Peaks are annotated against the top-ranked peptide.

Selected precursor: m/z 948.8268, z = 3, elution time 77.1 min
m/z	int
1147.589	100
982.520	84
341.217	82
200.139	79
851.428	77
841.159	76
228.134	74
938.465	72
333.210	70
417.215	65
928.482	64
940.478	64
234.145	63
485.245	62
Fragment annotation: 234.145 = y2 +SK, 333.210 = y3 +V, 1147.589 = y10, 228.134 = b2 +(+57.02)-GI, 341.217 = b3 +L, 928.482 = b10, 200.139 = a2
What it could be:
1) (+57.02)-GILVASDSGAVELWELDENETLIVSK (prob. 0.35)
Observed mass: 2843.459 Da

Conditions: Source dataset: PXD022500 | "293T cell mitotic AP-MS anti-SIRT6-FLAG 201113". The sample was prepared from Homo sapiens. The sample: strain: HEK293T; material: cells; treatment: paclitaxel (mitotic arrest); time: mitosis; medium: DMEM with 10% fetal bovine serum; extract: anti-FLAG immunoprecipitation, in-gel digest. Digestion: trypsin. Mass spectrometer: Q Exactive HF. Fragmentation method: HCD.